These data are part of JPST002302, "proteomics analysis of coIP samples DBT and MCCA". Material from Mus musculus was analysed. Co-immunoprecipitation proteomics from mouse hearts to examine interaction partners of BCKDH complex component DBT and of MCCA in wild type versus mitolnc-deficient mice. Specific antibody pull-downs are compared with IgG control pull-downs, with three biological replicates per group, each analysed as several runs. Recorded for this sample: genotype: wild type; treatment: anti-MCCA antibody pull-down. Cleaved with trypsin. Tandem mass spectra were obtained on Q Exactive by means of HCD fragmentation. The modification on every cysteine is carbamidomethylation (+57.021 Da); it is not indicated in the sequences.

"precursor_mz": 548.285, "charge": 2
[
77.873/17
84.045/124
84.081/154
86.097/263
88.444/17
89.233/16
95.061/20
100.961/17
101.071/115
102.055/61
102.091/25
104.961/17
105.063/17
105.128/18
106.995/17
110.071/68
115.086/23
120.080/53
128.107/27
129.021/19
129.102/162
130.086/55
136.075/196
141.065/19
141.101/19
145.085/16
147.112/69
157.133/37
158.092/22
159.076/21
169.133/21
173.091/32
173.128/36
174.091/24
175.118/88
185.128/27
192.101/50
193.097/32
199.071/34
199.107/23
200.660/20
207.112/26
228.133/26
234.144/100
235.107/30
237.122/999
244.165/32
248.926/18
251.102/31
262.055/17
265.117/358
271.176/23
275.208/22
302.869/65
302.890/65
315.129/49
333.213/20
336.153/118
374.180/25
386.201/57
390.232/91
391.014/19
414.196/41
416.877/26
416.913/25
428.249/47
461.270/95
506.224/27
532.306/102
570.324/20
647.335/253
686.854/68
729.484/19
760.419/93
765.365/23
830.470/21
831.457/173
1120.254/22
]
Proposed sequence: TYALN[Deamidated]AAGVSK (near certain)
Mods: deamidation on N5; Monoisotopic mass: 1094.5608 Da; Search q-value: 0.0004; Protein match: Titin (Ttn, A2ASS6); Residues: 30704-30714; Protein's organism: Mus musculus
Fragment annotation:
  84.081 imm(K-NH3)
  86.097 imm(L/I)
  129.102 y1-H2O
  130.086 y1-NH3
  136.075 imm(Y)
  147.112 y1
  157.133 internal AL-CO
  185.128 internal AL
  207.112 internal YA-CO
  228.133 internal AGV
  234.144 y2
  235.107 internal YA
  237.122 a2
  265.117 b2
  315.129 internal N[Deamidated]AAG
  333.213 y3
  336.153 b3
  390.232 y4
  461.270 y5
  532.306 y6
  647.335 y7
  760.419 y8
  831.457 y9